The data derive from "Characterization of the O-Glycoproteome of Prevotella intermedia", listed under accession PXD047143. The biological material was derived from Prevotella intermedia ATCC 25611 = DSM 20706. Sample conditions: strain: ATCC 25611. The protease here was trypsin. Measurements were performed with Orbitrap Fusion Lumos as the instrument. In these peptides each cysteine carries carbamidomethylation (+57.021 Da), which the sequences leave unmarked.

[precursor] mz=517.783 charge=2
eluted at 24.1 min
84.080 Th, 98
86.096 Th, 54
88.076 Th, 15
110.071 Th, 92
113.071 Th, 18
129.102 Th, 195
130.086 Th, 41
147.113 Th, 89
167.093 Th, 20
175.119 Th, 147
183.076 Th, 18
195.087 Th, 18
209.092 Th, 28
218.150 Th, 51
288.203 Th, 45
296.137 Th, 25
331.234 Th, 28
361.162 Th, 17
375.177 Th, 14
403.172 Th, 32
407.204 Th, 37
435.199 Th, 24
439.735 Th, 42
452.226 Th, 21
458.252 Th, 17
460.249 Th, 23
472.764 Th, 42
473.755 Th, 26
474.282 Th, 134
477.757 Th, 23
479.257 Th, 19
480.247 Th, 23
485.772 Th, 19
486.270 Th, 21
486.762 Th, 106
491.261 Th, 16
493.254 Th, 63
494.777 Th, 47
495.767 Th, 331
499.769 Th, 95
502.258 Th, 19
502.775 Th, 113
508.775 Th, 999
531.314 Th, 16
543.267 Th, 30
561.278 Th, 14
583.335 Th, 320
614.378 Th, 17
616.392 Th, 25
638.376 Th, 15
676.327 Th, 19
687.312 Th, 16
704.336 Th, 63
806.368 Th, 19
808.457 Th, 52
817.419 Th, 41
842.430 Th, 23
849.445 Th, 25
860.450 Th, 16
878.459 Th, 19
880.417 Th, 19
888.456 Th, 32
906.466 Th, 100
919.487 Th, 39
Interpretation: KGGNFAELAK 0.99
Formula: C46H75N13O14; Bond coverage: 6 of 9; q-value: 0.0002; Residues whose order the peaks leave open: G3-F5, A6-E7
Assigned peaks: 84.080 is imm. K-17; 86.096 is imm. L/I; 129.102 is y1-18; 130.086 is y1-17; 147.113 is y1; 218.150 is y2; 331.234 is y3; 508.775 is parent-18^2; 531.314 is y5; 687.312 is b7-17; 704.336 is b7; 817.419 is b8; 849.445 is y8; 888.456 is b9; 906.466 is y9